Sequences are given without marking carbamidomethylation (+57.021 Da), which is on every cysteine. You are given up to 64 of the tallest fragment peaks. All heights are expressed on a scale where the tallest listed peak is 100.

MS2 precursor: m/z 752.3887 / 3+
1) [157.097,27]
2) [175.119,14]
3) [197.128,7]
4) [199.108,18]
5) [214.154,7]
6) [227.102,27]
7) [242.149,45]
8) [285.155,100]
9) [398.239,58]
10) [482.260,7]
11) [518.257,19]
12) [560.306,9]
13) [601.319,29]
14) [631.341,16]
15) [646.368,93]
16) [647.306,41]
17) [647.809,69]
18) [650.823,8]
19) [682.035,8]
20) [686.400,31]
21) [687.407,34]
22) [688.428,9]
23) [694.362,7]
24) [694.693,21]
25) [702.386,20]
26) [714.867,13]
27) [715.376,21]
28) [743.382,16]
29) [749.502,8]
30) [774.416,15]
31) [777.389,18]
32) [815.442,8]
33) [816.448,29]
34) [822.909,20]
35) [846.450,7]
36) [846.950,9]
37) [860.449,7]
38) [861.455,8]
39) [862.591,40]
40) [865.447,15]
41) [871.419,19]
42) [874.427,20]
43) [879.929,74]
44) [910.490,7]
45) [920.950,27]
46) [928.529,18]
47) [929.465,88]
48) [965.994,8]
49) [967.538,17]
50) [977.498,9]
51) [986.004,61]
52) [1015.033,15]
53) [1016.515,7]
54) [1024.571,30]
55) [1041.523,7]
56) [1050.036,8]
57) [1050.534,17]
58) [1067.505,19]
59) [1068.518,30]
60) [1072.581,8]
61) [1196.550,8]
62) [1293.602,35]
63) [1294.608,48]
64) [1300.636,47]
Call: [Carbamyl]-LQIVNSEKPSLENELGQGEK (prob. 0.99)
Modifications: carbamylation on the N-terminus | Elemental formula: C95H159N27O36 | Calculated mass: 2254.1441 Da | Share of listed intensity explained: 41% | Bonds covered: 10 of 19 | From protein: Myb/SANT-like DNA-binding domain-containing protein 4 (MSANTD4, Q8NCY6) | Residues: 266-285 | Taxon: Homo sapiens | Measured neutral mass: 2254.144 Da | Order taken from the database: S6-E7, P9-E12, N13-E14, G16-K20
Assignments:
* 518.26 = y_5
* 631.34 = y_6 +L
* 874.43 = y_8 +NE
* 1300.64 = y_12
* 650.82 = y_12(2+)
* 714.87 = y_13(2+) +K
* 822.91 = y_15(2+) +SE
* 879.93 = y_16(2+) +N
* 929.47 = y_17(2+) +V
* 986.00 = y_18(2+) +I
* 1050.04 = y_19(2+) +Q
* 157.10 = b_1 +[Carbamyl]-L
* 285.16 = b_2 +Q
* 398.24 = b_3 +I
* 871.42 = y_16-17(2+)
* 920.95 = y_17-17(2+)
* 977.50 = y_18-17(2+)
* 1041.52 = y_19-17(2+)
* 860.45 = b_15-18(2+)
* 1050.53 = y_19(2+) iso1

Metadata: Species: Homo sapiens. Recorded for this sample: strain: U2OS; treatment: hydroxyurea; time: 2 h; extract: His10-SUMO-2 conjugate purification (denaturing). Proteins were subjected to digestion with trypsin. Note that fragmentation was by HCD.